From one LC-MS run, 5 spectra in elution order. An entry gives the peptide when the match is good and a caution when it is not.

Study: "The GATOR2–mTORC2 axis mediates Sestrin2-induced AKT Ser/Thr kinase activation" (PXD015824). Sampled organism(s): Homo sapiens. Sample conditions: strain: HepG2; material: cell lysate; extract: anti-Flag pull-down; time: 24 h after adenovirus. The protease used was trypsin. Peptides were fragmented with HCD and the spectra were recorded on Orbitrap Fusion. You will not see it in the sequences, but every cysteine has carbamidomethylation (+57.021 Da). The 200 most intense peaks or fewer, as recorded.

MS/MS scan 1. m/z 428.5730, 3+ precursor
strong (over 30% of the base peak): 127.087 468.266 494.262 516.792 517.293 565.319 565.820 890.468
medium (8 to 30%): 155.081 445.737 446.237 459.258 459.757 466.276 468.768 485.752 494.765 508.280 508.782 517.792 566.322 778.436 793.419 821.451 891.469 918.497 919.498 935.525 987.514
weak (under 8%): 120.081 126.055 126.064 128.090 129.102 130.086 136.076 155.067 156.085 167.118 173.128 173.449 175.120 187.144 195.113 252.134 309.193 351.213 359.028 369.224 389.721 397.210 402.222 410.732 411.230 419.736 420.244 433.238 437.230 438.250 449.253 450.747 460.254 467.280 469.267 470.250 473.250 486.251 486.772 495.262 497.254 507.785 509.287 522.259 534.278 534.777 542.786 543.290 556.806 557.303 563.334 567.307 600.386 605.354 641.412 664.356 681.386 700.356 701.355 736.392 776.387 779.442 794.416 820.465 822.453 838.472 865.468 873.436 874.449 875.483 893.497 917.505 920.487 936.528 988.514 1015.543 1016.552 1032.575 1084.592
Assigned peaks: y1 +R at 175.120, y5 at 605.354, y9 at 1032.575, y9²⁺ at 516.792, y10²⁺ +P at 565.319, b2 +GP at 155.081, b3 +P at 252.134, y9-NH3 at 1015.543, y9-NH3²⁺ at 508.280, y10-NH3²⁺ at 556.806, a2 at 127.087, int(PP-CO) at 167.118, int(PP) at 195.113, a2 M+1 at 128.090, b2 M+1 at 156.085, y9-NH3²⁺ M+1 at 508.782, y9-NH3²⁺ M+2 at 509.287, y9²⁺ M+1 at 517.293, y9²⁺ M+2 at 517.792, y10-NH3²⁺ M+1 at 557.303, y10²⁺ M+1 at 565.820, y10²⁺ M+2 at 566.322, y9-NH3 M+1 at 1016.552
Peptide call: GPPGLAWPPVHR (75%)
Observed mass: 1282.697 Da

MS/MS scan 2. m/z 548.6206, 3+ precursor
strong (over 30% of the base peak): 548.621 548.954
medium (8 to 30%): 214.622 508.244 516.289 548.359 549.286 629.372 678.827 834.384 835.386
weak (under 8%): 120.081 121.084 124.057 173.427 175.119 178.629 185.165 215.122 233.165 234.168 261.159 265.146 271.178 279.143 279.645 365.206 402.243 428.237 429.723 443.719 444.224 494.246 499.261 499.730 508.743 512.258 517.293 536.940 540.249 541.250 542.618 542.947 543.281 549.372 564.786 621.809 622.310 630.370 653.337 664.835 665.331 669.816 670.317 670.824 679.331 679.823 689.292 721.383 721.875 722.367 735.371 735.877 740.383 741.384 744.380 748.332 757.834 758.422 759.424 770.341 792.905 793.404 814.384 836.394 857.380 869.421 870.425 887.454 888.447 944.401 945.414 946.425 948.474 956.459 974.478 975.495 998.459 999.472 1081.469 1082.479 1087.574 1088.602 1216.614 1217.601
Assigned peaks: y1 +R at 175.119, y3 +NL at 402.243, y4 +N at 516.289, y5 +I at 629.372, y6 +E at 758.422, y7 +E at 887.454, y9 +LS at 1087.574, y10 +E at 1216.614, y12²⁺ +RD at 744.380, b3 +RRD at 428.237, b3²⁺ at 214.622, b4²⁺ +E at 279.143, b7²⁺ +LSE at 443.719, b8²⁺ +E at 508.244, b9²⁺ +I at 564.786, b10²⁺ +N at 621.809, b11²⁺ +N at 678.827, b12²⁺ +L at 735.371, y2-NH3 at 271.178, y4-NH3 at 499.261, b4-NH3 at 540.249, b5-NH3 at 653.337, b8-NH3 at 998.459, b8-NH3²⁺ at 499.730, b11-H2O²⁺ at 669.816, b11-NH3²⁺ at 670.317, parent-H2O³⁺ at 542.618, parent-NH3³⁺ at 542.947, parent³⁺ at 548.621, b3²⁺ M+1 at 215.122, b4²⁺ M+1 at 279.645, b7²⁺ M+1 at 444.224, b8²⁺ M+1 at 508.743, y4 M+1 at 517.293, b4-NH3 M+1 at 541.250, parent-NH3³⁺ M+1 at 543.281, parent³⁺ M+1 at 548.954, parent³⁺ M+2 at 549.286, b10²⁺ M+1 at 622.310, y5 M+1 at 630.370, b11-NH3²⁺ M+1 at 670.824, b11²⁺ M+1 at 679.331, b12²⁺ M+1 at 735.877, y6 M+1 at 759.424
Peptide call: RRDELSEEINNLR (99%)
Protein match: Retrotransposon-derived protein PEG10 (PEG10, Q86TG7)
Observed mass: 1642.840 Da

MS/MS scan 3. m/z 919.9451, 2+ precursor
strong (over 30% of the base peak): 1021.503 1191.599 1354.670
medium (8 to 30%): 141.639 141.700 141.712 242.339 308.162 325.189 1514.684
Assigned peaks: y10 at 1021.503, y12 +GL at 1191.599, y13 +Y at 1354.670, y14 +C at 1514.684, b3 +NPL at 325.189, b3-NH3 at 308.162
Peptide call: NPLCYGLSTCLGEGAVK (90%)
Protein match: Uncharacterized protein C15orf39 (C15orf39, Q6ZRI6)
Observed mass: 1837.876 Da

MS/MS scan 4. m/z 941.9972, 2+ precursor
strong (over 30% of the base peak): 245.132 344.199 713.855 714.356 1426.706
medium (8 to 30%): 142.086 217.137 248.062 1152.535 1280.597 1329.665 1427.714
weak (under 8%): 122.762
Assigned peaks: y13 at 1426.706, y13²⁺ at 713.855, b2 +ML at 245.132, b3 +V at 344.199, a2 at 217.137, y13²⁺ M+1 at 714.356, y13 M+1 at 1427.714
Peptide call: MLVIPPGLSEEEEALQK (90%)
Protein match: Negative elongation factor E (NELFE, P18615)
Observed mass: 1881.980 Da

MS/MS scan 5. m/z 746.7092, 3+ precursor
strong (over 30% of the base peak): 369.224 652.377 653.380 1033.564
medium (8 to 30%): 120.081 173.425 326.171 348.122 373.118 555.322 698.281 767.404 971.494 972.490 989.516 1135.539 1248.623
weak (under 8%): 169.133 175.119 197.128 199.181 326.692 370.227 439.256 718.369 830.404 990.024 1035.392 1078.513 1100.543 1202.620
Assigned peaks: y1 +R at 175.119, y3 +PP at 369.224, y5 +SV at 555.322, y6 +P at 652.377, y6²⁺ at 326.692, y7 +D at 767.404, y9 +GF at 971.494, y10 +E at 1100.543, a2 at 199.181, int(PV-CO) at 169.133, int(PV) at 197.128, int(PVE) at 326.171, int(PCD) at 373.118, int(LPVE) at 439.256, int(PVEPCD) at 698.281, immonium F at 120.081, y3 M+1 at 370.227, y6 M+1 at 653.380, y9 M+1 at 972.490
Peptide call: LLPVEPCDLTEGFDPSVPPR (90%)
Protein match: Gem-associated protein 2 (GEMIN2, O14893)
Observed mass: 2237.106 Da